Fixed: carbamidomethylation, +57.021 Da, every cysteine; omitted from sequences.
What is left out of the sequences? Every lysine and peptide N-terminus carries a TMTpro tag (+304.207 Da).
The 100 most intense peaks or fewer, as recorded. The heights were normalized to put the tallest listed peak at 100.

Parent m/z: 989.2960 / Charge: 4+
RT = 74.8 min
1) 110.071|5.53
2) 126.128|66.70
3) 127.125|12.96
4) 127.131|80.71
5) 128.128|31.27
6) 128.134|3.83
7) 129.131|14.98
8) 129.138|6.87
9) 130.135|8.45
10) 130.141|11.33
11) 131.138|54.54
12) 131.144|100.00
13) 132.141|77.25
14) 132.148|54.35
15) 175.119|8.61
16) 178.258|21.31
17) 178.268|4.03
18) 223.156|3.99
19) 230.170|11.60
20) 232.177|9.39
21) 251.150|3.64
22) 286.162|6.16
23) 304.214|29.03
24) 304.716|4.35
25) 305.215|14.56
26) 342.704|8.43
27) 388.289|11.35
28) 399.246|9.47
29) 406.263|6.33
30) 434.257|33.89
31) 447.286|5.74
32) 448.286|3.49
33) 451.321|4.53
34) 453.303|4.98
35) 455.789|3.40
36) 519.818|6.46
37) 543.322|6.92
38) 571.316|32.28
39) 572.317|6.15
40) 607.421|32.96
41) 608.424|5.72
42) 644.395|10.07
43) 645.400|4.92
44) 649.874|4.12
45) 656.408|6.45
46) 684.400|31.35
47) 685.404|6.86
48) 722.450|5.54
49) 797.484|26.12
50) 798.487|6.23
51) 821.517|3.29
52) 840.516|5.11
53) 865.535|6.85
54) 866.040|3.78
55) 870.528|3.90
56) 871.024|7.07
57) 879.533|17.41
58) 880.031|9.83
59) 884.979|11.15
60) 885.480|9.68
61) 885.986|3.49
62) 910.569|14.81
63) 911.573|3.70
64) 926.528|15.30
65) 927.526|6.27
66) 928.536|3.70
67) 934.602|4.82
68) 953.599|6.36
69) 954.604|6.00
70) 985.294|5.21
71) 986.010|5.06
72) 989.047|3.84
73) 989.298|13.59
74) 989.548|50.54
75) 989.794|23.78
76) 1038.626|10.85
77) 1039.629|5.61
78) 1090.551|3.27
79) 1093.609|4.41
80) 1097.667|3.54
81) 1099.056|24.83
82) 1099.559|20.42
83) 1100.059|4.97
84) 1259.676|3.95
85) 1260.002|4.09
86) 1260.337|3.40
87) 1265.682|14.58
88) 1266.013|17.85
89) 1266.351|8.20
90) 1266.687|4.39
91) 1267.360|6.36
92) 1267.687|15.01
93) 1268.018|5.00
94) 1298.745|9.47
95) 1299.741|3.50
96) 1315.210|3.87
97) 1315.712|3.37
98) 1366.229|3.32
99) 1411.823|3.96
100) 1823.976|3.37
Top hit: EHIIIQWTKPESDGGNEISNYLVDKR (prob. 99%)
Formula: C158[13C]21H284N40[15N]6O53
Precursor error: +2.0 ppm
Intensity explained: 82%
Bond coverage: 18 of 25
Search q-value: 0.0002
Protein match: Titin (Ttn, A2ASS6)
Location: 31043-31068
Protein's organism: Mus musculus
Precursor neutral mass: 3953.155 Da
Order not shown by the fragments: W7-T8, P10-E11, S12-D13, G14-E17, S19-N20
Peak assignments:
175.119: y(1)
607.421: y(2)
304.214: y(2)^2
722.450: y(3)
821.517: y(4)
934.602: y(5)
1097.667: y(6)
1298.745: y(8)
649.874: y(8)^2
1411.823: y(9)
884.979: y(13)^2
986.010: y(15)^2
1099.056: y(17)^2
1315.210: y(18)^2
434.257: b(1)
571.316: b(2)
286.162: b(2)^2
684.400: b(3)
342.704: b(3)^2
797.484: b(4)
399.246: b(4)^2
910.569: b(5)
455.789: b(5)^2
1038.626: b(6)
519.818: b(6)^2
879.533: b(9)^2
1093.609: b(13)^2
1090.551: y(17)-NH3^2
870.528: b(9)-H2O^2
871.024: b(9)-NH3^2
406.263: a(1)
543.322: a(2)
656.408: a(3)
989.298: precursor^4
223.156: int(HI-CO)
251.150: int(HI)
110.071: imm(H)
305.215: cleaved tag
126.128: reporter
127.125: reporter
127.131: reporter
128.128: reporter
128.134: reporter
129.131: reporter
129.138: reporter
130.135: reporter
130.141: reporter
131.138: reporter
131.144: reporter
132.141: reporter
132.148: reporter
304.716: y(2)^2+i
572.317: b(2)+i
608.424: y(2)+i
685.404: b(3)+i
798.487: b(4)+i
880.031: b(9)^2+i
885.480: y(13)^2+i
885.986: y(13)^2+2i
911.573: b(5)+i
989.548: precursor^4+i
989.794: precursor^4+2i
1039.629: b(6)+i
1099.559: y(17)^2+i
1100.059: y(17)^2+2i
1299.741: y(8)+i
1315.712: y(18)^2+i

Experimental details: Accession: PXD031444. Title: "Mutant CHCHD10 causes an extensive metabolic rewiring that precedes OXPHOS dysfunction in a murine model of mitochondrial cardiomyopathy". Sample source (organism): Mus musculus. Conditions of this sample: material: heart. Proteins were digested with trypsin. Mass spectrometer Orbitrap Fusion Lumos, fragmentation HCD.